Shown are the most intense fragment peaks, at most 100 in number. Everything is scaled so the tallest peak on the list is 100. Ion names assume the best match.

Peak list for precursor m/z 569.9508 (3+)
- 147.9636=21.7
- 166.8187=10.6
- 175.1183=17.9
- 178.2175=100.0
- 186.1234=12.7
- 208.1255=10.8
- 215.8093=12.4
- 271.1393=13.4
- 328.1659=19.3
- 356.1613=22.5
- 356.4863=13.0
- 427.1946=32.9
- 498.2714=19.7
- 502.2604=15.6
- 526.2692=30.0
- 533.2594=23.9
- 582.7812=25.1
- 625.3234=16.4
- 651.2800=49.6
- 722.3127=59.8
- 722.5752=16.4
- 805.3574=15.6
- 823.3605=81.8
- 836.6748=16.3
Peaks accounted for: 175.1183 y1+, 651.2800 y5+, 722.3127 y6+, 823.3605 y7+, 533.2594 y8++, 582.7812 y9++, 805.3574 y7-H2O+, 356.1613 b3-H2O+, 427.1946 b4-H2O+, 526.2692 b5-H2O+, 625.3234 b6-H2O+, 502.2604 K(gg)TAS internal
Top hit: EPFAVVK(gg)TASEMER (highly likely)
Mods: a diglycine remnant of ubiquitin on K7
Molecular formula: C73H118N20O25S
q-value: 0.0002
Species: Homo sapiens
Residues the ladder does not order: E1-V5, S10-E13

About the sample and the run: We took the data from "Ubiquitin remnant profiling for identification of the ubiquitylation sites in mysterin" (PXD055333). Sample source (organism): Homo sapiens. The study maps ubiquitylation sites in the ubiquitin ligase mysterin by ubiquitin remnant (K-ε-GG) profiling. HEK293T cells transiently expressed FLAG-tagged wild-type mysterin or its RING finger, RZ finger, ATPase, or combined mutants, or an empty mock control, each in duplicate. Recorded for this sample: strain: HEK293T; material: cells; genotype: mysterin ATPase mutant (K2426A/K2775A) overexpression; extract: K-ε-GG ubiquitin remnant peptide enrichment. Proteins were cut into peptides with trypsin. Note that the data were acquired on Orbitrap Fusion Lumos with HCD fragmentation.